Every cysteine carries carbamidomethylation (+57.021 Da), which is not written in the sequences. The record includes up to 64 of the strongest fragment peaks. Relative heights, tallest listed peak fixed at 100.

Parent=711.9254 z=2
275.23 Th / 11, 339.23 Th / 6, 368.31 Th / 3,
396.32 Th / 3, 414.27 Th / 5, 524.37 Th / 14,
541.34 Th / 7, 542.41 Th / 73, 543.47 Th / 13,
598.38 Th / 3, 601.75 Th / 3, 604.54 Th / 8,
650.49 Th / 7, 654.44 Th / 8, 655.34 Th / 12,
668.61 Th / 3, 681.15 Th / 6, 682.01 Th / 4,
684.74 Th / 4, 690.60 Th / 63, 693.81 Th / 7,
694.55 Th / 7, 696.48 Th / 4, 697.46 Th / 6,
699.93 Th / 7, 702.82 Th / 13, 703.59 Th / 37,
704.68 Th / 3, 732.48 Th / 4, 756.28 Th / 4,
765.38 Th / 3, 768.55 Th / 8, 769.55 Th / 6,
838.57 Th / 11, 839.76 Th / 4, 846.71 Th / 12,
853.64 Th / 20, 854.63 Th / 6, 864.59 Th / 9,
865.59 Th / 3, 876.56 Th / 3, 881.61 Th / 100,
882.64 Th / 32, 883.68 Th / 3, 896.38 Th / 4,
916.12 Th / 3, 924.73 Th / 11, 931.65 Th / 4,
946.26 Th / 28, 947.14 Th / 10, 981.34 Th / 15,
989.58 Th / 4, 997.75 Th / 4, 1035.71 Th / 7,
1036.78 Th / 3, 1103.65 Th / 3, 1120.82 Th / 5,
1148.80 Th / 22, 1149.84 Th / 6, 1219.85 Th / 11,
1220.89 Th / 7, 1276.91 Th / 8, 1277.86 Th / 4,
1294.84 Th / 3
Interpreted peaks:
y3 +AGK: 275.23
y6 +PGI: 542.41
y7 +I: 655.34
y10 +IGG: 882.64
y11 +D: 997.75
b4: 541.34
b5 +I: 654.44
b7 +GG: 768.55
b8 +I: 881.61
b10 +PG: 1035.71
b11 +I: 1148.80
b12 +A: 1219.85
b13 +G: 1276.91
b8-NH3: 864.59
a8: 853.64
a11: 1120.82
b4-NH3 or y6-H2O: 524.37
p-H2O++: 702.82
y6 iso1: 543.47
y10 iso1: 883.68
b10 iso1: 1036.78
b11 iso1: 1149.84
b12 iso1: 1220.89
b13 iso1: 1277.86
Top hit: [Carbamyl]-IIRDIGGIPGIAGK
Reliability: good
PTMs: carbamylation on the N-terminus; Molecular formula: C63H111N19O18; Monoisotopic mass: 1421.8354 Da; Precursor mass error: +0.6 ppm; Cleavages seen: 9 of 13; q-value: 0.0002; Source protein: Ferredoxin--NADP reductase 1 (ycgT, O31475); Organism: Bacillus subtilis; Measured neutral mass: 1421.836 Da

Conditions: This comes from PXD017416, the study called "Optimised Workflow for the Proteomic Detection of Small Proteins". Organism of origin: Bacillus subtilis subsp. subtilis str. 168. Experimental condition: strain: 168 trp+; material: cells; extract: Lys-C digest; method: LTQ Orbitrap Elite, CID. MS2 fragmentation method: CID. MS2 resolution: low (0.5 m/z tolerance).